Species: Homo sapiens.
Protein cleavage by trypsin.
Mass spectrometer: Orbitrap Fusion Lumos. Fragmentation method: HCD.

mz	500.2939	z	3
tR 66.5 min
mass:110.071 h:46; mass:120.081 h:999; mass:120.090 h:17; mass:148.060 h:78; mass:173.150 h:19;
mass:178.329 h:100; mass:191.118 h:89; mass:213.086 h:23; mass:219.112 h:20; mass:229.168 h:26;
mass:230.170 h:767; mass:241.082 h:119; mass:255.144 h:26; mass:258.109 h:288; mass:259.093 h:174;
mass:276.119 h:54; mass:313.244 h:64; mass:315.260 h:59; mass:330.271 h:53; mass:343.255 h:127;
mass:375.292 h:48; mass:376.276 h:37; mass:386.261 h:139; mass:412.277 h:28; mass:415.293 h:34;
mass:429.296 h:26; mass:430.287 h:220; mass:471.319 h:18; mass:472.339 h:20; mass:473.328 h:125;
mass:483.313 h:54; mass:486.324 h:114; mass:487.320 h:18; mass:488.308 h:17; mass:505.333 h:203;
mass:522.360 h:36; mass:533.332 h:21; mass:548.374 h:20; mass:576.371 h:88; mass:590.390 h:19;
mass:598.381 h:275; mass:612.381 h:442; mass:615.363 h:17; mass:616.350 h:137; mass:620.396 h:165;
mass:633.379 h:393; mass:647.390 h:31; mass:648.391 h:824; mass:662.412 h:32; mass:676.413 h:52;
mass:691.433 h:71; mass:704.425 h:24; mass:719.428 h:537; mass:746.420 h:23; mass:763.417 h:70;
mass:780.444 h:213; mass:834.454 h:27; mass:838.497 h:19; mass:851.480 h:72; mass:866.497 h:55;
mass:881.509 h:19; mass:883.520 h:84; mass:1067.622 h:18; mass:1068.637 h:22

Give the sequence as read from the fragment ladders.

For the precursor at m/z 500.2939 in charge state 3+, the neutral mass is 1497.860 Da.

For the y series, read from the C-terminus and start from water plus a proton (19.018):
y1 148.060: +129.042 = E
y2 276.119: +128.059 = Q
y3 633.379: +357.260 = K(+229.16)
y4 780.444: +147.065 = F
y5 851.480: +71.036 = A
From the final y ion to the full peptide (MH+): 647.39 = an unassigned stretch

The b-ion series, read from the N-terminus, with a start of 1.007 (one proton):
b1 343.255: +342.248 = L/I with the terminal +229.16
b2 430.287: +87.032 = S
b4 648.391: +218.104 = a gap that fits A + F (order open)
b5 719.428: +71.037 = A
b6 866.497: +147.069 = F
Step from the final b ion to the whole peptide (MH+ - H2O): 614.36 = an unassigned stretch

So far the sequence reads (tmt)-LS<218.104>AFK(tmt)QE, with masses in place of the unread parts. Mass does not tell L from I, so L stands for either.

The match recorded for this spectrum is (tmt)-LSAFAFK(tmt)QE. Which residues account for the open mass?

- AF: calculated 218.106, observed 218.104
Its calculated mass is 1497.860 Da, and the precursor gives 1497.860.

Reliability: 0.99
Fragment ions: 120.081 = Imm-F | 148.060 = y1 | 191.118 = AF-CO internal | 219.112 = AF internal | 230.170 = intact tag | 258.109 = y2-H2O | 259.093 = y2-NH3 | 276.119 = y2 | 315.260 = a1 | 343.255 = b1 | 412.277 = b2-H2O | 430.287 = b2 | 473.328 = a3 | 483.313 = b3-H2O | 486.324 = K(tmt)Q internal | 505.333 = FK(tmt) internal | 576.371 = AFK(tmt) internal | 612.381 = b7++ | 615.363 = y3-H2O | 616.350 = y3-NH3 | 620.396 = a4 | 633.379 = y3 | 648.391 = b4 | 676.413 = b8++ | 691.433 = a5 | 704.425 = AFK(tmt)Q internal | 719.428 = b5 | 763.417 = y4-NH3 | 780.444 = y4 | 834.454 = y5-NH3 | 838.497 = a6 | 851.480 = y5 | 866.497 = b6